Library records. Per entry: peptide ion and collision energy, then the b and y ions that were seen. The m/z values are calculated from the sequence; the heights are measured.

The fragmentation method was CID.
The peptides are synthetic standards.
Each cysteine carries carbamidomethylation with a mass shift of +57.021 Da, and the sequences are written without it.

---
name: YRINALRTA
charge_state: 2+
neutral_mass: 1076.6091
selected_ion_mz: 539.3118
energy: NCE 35
mzs: [191.103,309.672,320.172,347.204,366.214,433.256,444.264,457.780,460.288,494.788,531.325,547.299,618.336,645.368,731.420,758.452]
intensities: [70,20,240,110,20,50,959,120,350,180,969,70,210,410,450,999]
ion: ["y2","b5^2","b2","y3","b6^2","b3","b7^2","y8^2","y4","b8^2","y5","b4","b5","y6","b6","y7"]

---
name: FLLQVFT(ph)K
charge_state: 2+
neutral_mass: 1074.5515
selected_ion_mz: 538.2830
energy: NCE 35
mzs: [261.160,328.127,374.244,408.207,464.749,475.195,502.302,574.264,601.371,702.322,748.439,815.406,928.490,929.453]
intensities: [639,60,180,130,60,250,190,240,150,90,90,999,60,20]
ion: ["b2","y2","b3","y6^2","y7^2","y3","b4","y4","b5","y5","b6","y6","y7","b7"]

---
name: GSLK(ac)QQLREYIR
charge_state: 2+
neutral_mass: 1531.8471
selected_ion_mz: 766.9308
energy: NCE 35
mzs: [258.145,288.203,399.229,428.250,451.266,477.280,489.280,541.801,553.309,556.309,580.309,623.333,638.362,679.875,684.367,694.904,736.410,738.420,797.452,849.494,953.553,977.553,1082.595,1105.611,1245.659,1275.717,1358.743]
intensities: [30,110,30,80,669,40,30,60,100,70,440,110,110,50,70,110,130,160,70,50,270,20,849,40,360,10,999]
ion: ["b3","y2","b7^2","b4","y3","b8^2","y7^2","b9^2","y8^2","b5","y4","b10^2","y9^2","b11^2","b6","y10^2","y5","y11^2","b7","y6","b8","y7","b9","y8","b10","y9","b11"]

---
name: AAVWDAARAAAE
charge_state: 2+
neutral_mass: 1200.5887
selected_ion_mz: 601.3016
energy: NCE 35
mzs: [219.098,242.150,290.135,361.172,421.219,428.229,456.738,480.730,492.257,517.273,527.775,530.265,543.256,565.783,588.310,614.293,659.347,685.330,774.374,841.432,912.469,960.453,983.506,1054.543,1059.522]
intensities: [300,50,30,90,30,60,200,80,819,120,789,160,110,40,60,50,100,100,160,200,180,160,999,330,20]
ion: ["y2","b3","y3","y4","b8^2","b4","b9^2","y9^2","b10^2","y5","b11^2","y10^2","b5","y11^2","y6","b6","y7","b7","y8","b8","b9","y9","b10","b11","y10"]

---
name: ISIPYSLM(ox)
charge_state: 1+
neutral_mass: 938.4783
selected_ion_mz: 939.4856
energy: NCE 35
mzs: [366.169,574.324,626.285,661.356,739.370,774.440]
intensities: [20,50,999,30,100,90]
ion: ["y3","b5","y5","b6","y6","b7"]

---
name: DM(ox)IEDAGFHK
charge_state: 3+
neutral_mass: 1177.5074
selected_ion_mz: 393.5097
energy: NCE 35
mzs: [147.113,216.124,244.634,263.070,280.153,284.172,337.666,376.154,402.188,431.240,458.730,488.262,505.196,516.708,532.247,559.299,620.223,674.326]
intensities: [30,10,40,240,879,20,40,110,150,40,999,70,30,40,50,20,190,50]
ion: ["y1","y3^2","y4^2","b2","y5^2","y2","y6^2","b3","y7^2","y3","y8^2","y4","b4","b9^2","y9^2","y5","b5","y6"]

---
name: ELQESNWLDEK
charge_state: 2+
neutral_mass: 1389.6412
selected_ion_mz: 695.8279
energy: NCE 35
mzs: [243.134,276.155,345.676,371.193,391.182,500.235,504.266,510.735,574.765,587.267,631.307,690.346,804.389,887.389,891.421,1000.473,1020.463,1115.500,1148.522,1244.543]
intensities: [30,230,30,70,749,100,460,10,729,60,50,170,569,80,999,180,879,140,180,60]
ion: ["b2","y2","y5^2","b3","y3","b4","y4","y8^2","y9^2","b5","y10^2","y5","y6","b7","y7","b8","y8","b9","y9","b10"]

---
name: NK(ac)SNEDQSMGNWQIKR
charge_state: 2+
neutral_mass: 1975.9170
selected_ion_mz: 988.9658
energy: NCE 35
mzs: [285.156,303.214,372.188,416.298,486.231,538.719,544.357,560.290,567.230,615.273,624.319,681.833,730.300,746.354,781.320,803.376,837.862,844.479,846.892,858.359,901.500,931.944,945.391,1032.541,1076.431,1119.573,1133.453,1247.496,1362.658,1433.575,1491.701,1561.634,1605.744,1674.718,1692.776,1802.813]
intensities: [80,60,50,80,40,10,160,10,10,150,40,20,559,60,10,130,100,120,240,260,599,260,140,270,40,450,20,999,300,50,80,30,90,60,160,30]
ion: ["b2","y2","b3","y3","b4","b9^2","y4","y9^2","b10^2","b5","y10^2","y11^2","b6","y12^2","b13^2","y13^2","b14^2","y6","y14^2","b7","y7","y15^2","b8","y8","b9","y9","b10","b11","y11","b12","y12","b13","y13","b14","y14","b15"]

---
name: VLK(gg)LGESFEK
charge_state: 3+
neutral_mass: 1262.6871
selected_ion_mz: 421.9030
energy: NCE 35
mzs: [147.113,213.160,228.152,255.632,276.155,284.694,313.205,348.664,377.727,405.206,455.298,510.256,526.275,559.298,568.382,582.817,625.403,639.298,696.320,754.446,809.404]
intensities: [10,130,30,40,20,70,20,40,90,50,60,190,999,10,50,230,20,70,180,10,30]
ion: ["y1","b2","b3^2","y4^2","y2","b4^2","b5^2","y6^2","b6^2","y7^2","b3","y4","y8^2","b9^2","b4","y9^2","b5","y5","y6","b6","y7"]